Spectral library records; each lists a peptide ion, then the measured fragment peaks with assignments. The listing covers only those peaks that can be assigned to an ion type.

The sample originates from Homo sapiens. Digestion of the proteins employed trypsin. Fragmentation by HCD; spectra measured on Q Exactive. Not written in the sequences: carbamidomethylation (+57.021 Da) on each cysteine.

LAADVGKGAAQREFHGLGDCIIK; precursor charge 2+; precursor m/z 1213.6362
[129.1021,8%] = y1-H2O
[371.1915,16%] = b4
[533.3105,63%] = y4
[655.3753,6%] = b7
[705.3584,21%] = y6
[712.3949,6%] = b8
[783.4324,7%] = b9
[818.4412,10%] = y7
[861.4610,7%] = b17 2+
[875.4637,41%] = y8
[947.4796,24%] = b19 2+
[950.4932,10%] = y17 2+
[979.0041,15%] = y18 2+
[1012.5228,18%] = y9
[1020.0325,10%] = y19-NH3 2+
[1027.4940,25%] = b20 2+
[1028.5399,78%] = y19 2+
[1075.5327,7%] = b21-NH3 2+
[1084.0369,52%] = b21 2+
[1086.0554,8%] = y20 2+
[1121.5677,8%] = y21 2+
[1131.5715,5%] = b22-H2O 2+
[1138.6255,6%] = b12
[1140.5795,71%] = b22 2+
[1159.5896,8%] = y10
[1204.6259,53%] = prec-H2O 2+
[1205.1250,100%] = prec-NH3 2+
[1267.6719,11%] = b13
[1414.7415,16%] = b14
[1551.8021,28%] = b15
[1608.8193,5%] = b16
[1643.8328,7%] = y14
[1721.9078,11%] = b17
[1753.8894,6%] = y16-H2O
[1771.8900,16%] = y16
[1893.9509,30%] = b19
Assignment confidence: 99%

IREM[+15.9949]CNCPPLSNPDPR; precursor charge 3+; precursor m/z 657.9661
[133.0429,7%] = imm(C(cam))
[175.1189,8%] = y1
[185.0920,3%] = int. PD-CO
[213.0867,2%] = int. PD
[253.1658,2%] = b2-NH3
[255.1449,3%] = y2-NH3
[270.1927,2%] = b2
[272.1712,100%] = y2
[275.0807,2%] = int. CN
[308.1964,2%] = int. PPL
[410.6751,6%] = b6 2+
[484.2520,3%] = y4
[490.6901,13%] = b7 2+
[496.7608,2%] = y9 2+
[509.2702,2%] = int. PPLSN
[546.2700,4%] = b4
[598.2939,3%] = y5
[624.2976,3%] = int. PLSNPD
[679.2809,3%] = b11-NH3 2+
[685.3247,12%] = y6
[706.2988,3%] = b5
[756.3441,3%] = b6-CH4SO
[798.4115,3%] = y7
[820.3422,10%] = b6
[895.4615,22%] = y8
[916.3753,5%] = b7-CH4SO
[952.3783,9%] = a7
[980.3729,18%] = b7
[992.5140,20%] = y9
Assignment confidence: 99%

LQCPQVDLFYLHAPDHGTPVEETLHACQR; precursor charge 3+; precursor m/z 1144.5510
[133.0428,17%] = imm(C(cam))
[225.1232,20%] = b2-NH3
[242.1496,100%] = b2
[325.1867,11%] = int. PQV
[386.1489,17%] = int. QCP
[402.1801,63%] = b3
[440.2142,15%] = int. PQVD
[534.2437,12%] = y4
[670.3235,10%] = y11 2+
[671.3011,16%] = y5
[817.8878,11%] = y14 2+
[818.3886,14%] = y14 2+ iso1
[885.4343,9%] = y7
[923.9273,23%] = y16 2+
[959.4392,13%] = y17 2+
[959.9460,24%] = y17 2+ iso1
[1014.4762,9%] = y8
[1027.9750,19%] = y18 2+
[1028.4762,27%] = y18 2+ iso1
[1084.5157,13%] = y19 2+
[1166.0492,11%] = y20 2+
[1166.5498,25%] = y20 2+ iso1
[1296.1292,11%] = y22 2+
[1296.6281,34%] = y22 2+ iso1
[1339.6400,38%] = y11
[1353.6394,16%] = y23 2+
[1497.7111,12%] = y13
[1498.7174,13%] = y13 iso1
[1507.2277,15%] = y26-NH3 2+
[1515.7371,28%] = y26 2+
[1634.7673,18%] = y14
[1846.8507,17%] = y16
[1847.8491,21%] = y16 iso1
Assignment confidence: 99%

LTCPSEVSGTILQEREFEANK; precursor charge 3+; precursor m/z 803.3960
[101.0713,6%] = imm(Q)
[120.0809,24%] = imm(F)
[129.1022,40%] = y1-H2O
[130.0861,10%] = y1-NH3
[133.0429,52%] = imm(C(cam))
[147.1127,20%] = y1
[187.1441,11%] = a2
[197.1284,11%] = b2-H2O
[215.1388,9%] = b2
[261.1561,7%] = y2
[296.1247,7%] = int. PSE-H2O
[314.1329,9%] = int. PSE
[332.1921,10%] = y3
[357.1580,29%] = b3-H2O
[678.6727,14%] = y18 3+
[732.0175,23%] = y19 3+
[767.8937,10%] = y13 2+
[811.4088,28%] = y14 2+
[860.9438,25%] = y15 2+
[925.4693,13%] = y16 2+
[968.9845,21%] = y17 2+
[1008.5065,10%] = y18-H2O 2+
[1017.5088,100%] = y18 2+
[1097.5254,14%] = y19 2+
[1263.6342,12%] = y10
[1621.8090,12%] = y14
Assignment confidence: 99%

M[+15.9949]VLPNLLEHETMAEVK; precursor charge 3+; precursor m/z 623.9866
[102.0551,7%] = imm(E)
[110.0714,8%] = imm(H)
[129.1021,22%] = y1-H2O
[130.0860,15%] = y1-NH3
[147.1125,32%] = y1
[183.1125,12%] = b2-CH4SO
[212.1027,32%] = int. PN
[219.1159,100%] = a2
[246.1809,36%] = y2
[247.1108,50%] = b2
[296.1966,23%] = b3-CH4SO
[325.1866,32%] = int. LPN
[357.2131,5%] = y3-H2O
[360.1944,39%] = b3
[438.2712,10%] = int. LPNL
[446.2607,5%] = y4
[472.7277,7%] = y8 2+
[567.3109,6%] = int. PNLLE
[577.2995,5%] = y5
[678.3463,10%] = y6
[704.3708,5%] = int. PNLLEH
[707.3545,9%] = y12 2+
[747.3741,5%] = y13-NH3 2+
[755.8801,59%] = y13 2+
[803.9119,6%] = y14-NH3 2+
[807.3899,15%] = y7
[812.4207,18%] = y14 2+
[944.4478,26%] = y8
[1055.4724,7%] = y9-H2O
[1073.4902,27%] = y9
[1186.5758,20%] = y10
[1299.6569,10%] = y11
Assignment confidence: 99%